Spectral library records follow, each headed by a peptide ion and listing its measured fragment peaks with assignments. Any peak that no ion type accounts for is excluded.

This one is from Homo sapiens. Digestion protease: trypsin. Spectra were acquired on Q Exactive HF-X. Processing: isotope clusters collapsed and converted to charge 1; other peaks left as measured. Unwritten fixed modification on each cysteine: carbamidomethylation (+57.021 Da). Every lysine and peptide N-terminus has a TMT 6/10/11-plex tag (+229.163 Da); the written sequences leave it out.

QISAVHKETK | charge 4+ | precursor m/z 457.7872
• 101.07 → 65 [imm Q]
• 102.06 → 32 [imm E]
• 110.07 → 508 [imm H]
• 230.17 → 999 [cleaved tag]
• 330.23 → 60 [a1]
• 358.23 → 327 [b1]
• 376.28 → 93 [y1]
• 443.32 → 41 [a2]
• 471.31 → 153 [b2]
• 477.32 → 77 [y2]
• 540.34 → 137 [b3-H2O]
• 558.35 → 256 [b3]
• 588.36 → 25 [y3-H2O]
• 600.38 → 17 [y6^2]
• 601.39 → 52 [a4]
• 606.37 → 64 [y3]
• 611.37 → 51 [b4-H2O]
• 629.38 → 194 [b4]
• 700.46 → 14 [a5]
• 728.45 → 80 [b5]
• 963.63 → 158 [y4]
• 1100.69 → 126 [y5]
Confidence in the match: almost certain